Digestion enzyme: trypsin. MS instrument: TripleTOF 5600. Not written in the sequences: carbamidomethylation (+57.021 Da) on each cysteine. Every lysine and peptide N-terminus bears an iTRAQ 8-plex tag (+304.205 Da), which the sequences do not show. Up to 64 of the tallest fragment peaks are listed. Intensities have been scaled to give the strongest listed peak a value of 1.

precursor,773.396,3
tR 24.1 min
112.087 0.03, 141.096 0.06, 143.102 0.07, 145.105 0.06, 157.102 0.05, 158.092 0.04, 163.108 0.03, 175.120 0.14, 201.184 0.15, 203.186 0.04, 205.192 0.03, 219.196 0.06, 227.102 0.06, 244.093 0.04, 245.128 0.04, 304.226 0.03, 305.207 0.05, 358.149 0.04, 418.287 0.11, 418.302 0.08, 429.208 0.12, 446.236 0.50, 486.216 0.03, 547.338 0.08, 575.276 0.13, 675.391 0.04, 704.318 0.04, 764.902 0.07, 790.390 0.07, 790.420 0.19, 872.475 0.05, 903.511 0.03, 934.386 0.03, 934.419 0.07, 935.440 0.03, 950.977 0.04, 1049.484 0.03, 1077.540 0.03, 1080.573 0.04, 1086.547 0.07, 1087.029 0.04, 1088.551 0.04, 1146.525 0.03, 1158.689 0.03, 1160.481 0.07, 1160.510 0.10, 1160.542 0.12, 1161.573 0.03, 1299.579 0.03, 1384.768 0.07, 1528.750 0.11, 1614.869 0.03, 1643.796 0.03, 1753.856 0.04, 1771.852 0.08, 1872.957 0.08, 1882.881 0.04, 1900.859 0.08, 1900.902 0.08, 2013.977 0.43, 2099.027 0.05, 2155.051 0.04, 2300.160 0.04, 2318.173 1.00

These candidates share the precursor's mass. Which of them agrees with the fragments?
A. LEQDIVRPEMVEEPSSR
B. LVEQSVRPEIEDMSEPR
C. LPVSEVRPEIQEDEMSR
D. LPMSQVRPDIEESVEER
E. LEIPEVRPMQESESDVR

It is A, LEQDIVRPEMVEEPSSR. Matches (b and y ions) = 21 for A, 3 for B, 3 for C, 3 for D and 5 for E.

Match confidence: 0.99
Peak labels: 2318.173: precursor, 446.236: y(4), 790.420: b(4), 175.120: y(1), 575.276: y(5), 429.208: y(4)-NH3, 1528.750: y(13), 1160.510: y(10), 418.302: b(1), 547.338: b(2), 1872.957: b(13), 1771.852: y(15), 1900.902: y(16), 934.419: y(8), 1384.768: b(9), 764.902: y(13)^2, 227.102: PE internal, 872.475: b(12)^2, 245.128: y(2)-NH3, 675.391: b(3), 1882.881: y(16)-H2O, 704.318: y(6), 158.092: y(1)-NH3, 244.093: QD internal, 1753.856: y(15)-H2O, 486.216: EQDI internal, 1158.689: b(7), 1643.796: y(14), 112.087: immonium R-NH3, 903.511: b(5), 1299.579: y(11)-NH3, 1614.869: b(11)